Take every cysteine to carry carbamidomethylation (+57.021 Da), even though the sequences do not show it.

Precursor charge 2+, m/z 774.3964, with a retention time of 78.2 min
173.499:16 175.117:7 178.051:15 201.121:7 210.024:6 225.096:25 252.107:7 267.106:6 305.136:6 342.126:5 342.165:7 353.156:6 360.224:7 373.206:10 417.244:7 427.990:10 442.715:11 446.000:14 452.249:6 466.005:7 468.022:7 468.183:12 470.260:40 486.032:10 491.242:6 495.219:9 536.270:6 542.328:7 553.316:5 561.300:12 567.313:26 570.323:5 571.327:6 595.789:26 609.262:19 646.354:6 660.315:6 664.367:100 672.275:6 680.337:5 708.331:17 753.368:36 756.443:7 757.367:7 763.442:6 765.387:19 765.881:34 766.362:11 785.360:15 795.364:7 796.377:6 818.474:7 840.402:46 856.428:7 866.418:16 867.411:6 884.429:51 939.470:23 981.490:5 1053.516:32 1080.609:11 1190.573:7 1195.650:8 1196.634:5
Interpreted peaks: 373.206 -> y3 +PEK, 470.260 -> y4 +P, 567.313 -> y5 +P, 664.367 -> y6 +P, 763.442 -> y7 +V, 1080.609 -> y10 +GFI, 1195.650 -> y11 +N[Deamidated], 225.096 -> b2 +HS, 353.156 -> b3 +Q, 468.183 -> b4 +N[Deamidated], 672.275 -> b6 +GF, 785.360 -> b7 +I, 884.429 -> b8 +V, 442.715 -> b8++, 981.490 -> b9 +P, 491.242 -> b9++, 452.249 -> y4-H2O, 646.354 -> y6-H2O, 866.418 -> b8-H2O, 867.411 -> b8-NH3, 757.367 -> a7, 856.428 -> a8, 765.387 -> precursor-H2O++, 765.881 -> precursor-NH3++
Top candidate: HSQN[Deamidated]GFIVPPPPEK, confident, 99%
Modifications: deamidation on N4
Formula: C71H106N18O21
Precursor error: +0.2 ppm
Bonds covered: 9 of 13
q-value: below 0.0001
From protein: Sorting nexin-1 (Snx1, Q9WV80)
Position in protein: 201-214
Observed mass: 1546.778 Da
Residues whose order the peaks leave open: H1-S2, G5-F6, P12-K14

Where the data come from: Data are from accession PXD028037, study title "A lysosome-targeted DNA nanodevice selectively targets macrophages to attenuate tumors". Organism of origin: Mus musculus. Cleaved with trypsin. Recorded with HCD fragmentation (instrument: Orbitrap Fusion Lumos).